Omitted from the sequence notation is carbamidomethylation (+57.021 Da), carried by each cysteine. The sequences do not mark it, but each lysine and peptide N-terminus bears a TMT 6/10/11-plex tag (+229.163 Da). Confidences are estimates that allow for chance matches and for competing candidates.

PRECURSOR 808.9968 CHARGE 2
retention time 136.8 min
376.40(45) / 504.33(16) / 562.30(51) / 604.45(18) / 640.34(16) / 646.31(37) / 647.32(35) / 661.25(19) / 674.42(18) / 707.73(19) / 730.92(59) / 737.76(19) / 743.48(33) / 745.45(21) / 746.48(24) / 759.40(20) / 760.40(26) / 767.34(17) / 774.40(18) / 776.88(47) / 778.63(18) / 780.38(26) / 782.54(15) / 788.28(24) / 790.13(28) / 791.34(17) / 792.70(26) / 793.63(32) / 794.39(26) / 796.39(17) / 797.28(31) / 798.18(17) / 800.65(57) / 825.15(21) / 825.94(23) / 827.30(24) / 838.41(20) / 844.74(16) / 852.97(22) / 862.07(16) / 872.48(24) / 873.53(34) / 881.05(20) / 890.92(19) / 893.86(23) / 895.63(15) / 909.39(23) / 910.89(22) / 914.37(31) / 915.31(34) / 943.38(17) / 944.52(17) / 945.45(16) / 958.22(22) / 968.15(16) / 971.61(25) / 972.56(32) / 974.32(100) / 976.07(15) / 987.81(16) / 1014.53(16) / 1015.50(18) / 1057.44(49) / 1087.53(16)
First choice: GMIDLIAAVQK, fairly high, 90%
Mods: only the fixed ones
Theoretical neutral mass: 1615.9737 Da
Matched intensity: 14%
Bond coverage: 7 of 10
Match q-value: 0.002
Protein match: Receptor-type tyrosine-protein phosphatase epsilon (PTPRE, P23469)
Protein positions: 606-616
Fragment annotation:
376.40(45) (y(1)) / 504.33(16) (y(2)) / 562.30(51) (?) / 604.45(18) (?) / 640.34(16) (?) / 646.31(37) (b(4)) / 647.32(35) (?) / 661.25(19) (?) / 674.42(18) (y(4)) / 707.73(19) (?) / 730.92(59) (?) / 737.76(19) (?) / 743.48(33) (?) / 745.45(21) (y(5)) / 746.48(24) (?) / 759.40(20) (b(5)) / 760.40(26) (?) / 767.34(17) (?) / 774.40(18) (?) / 776.88(47) (?) / 778.63(18) (?) / 780.38(26) (?) / 782.54(15) (?) / 788.28(24) (?) / 790.13(28) (?) / 791.34(17) (?) / 792.70(26) (?) / 793.63(32) (?) / 794.39(26) (?) / 796.39(17) (?) / 797.28(31) (?) / 798.18(17) (?) / 800.65(57) (?) / 825.15(21) (?) / 825.94(23) (?) / 827.30(24) (?) / 838.41(20) (?) / 844.74(16) (?) / 852.97(22) (?) / 862.07(16) (?) / 872.48(24) (b(6)) / 873.53(34) (?) / 881.05(20) (?) / 890.92(19) (?) / 893.86(23) (?) / 895.63(15) (?) / 909.39(23) (?) / 910.89(22) (?) / 914.37(31) (?) / 915.31(34) (?) / 943.38(17) (b(7)) / 944.52(17) (?) / 945.45(16) (?) / 958.22(22) (?) / 968.15(16) (?) / 971.61(25) (y(7)) / 972.56(32) (?) / 974.32(100) (?) / 976.07(15) (?) / 987.81(16) (?) / 1014.53(16) (b(8)) / 1015.50(18) (?) / 1057.44(49) (?) / 1087.53(16) (?)

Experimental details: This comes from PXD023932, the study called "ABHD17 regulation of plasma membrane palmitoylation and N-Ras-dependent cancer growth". In terms of species, the sample is from Homo sapiens. Digestion: trypsin. Note that fragmentation was by CID. The fragment scans are low resolution (about ±0.5 m/z).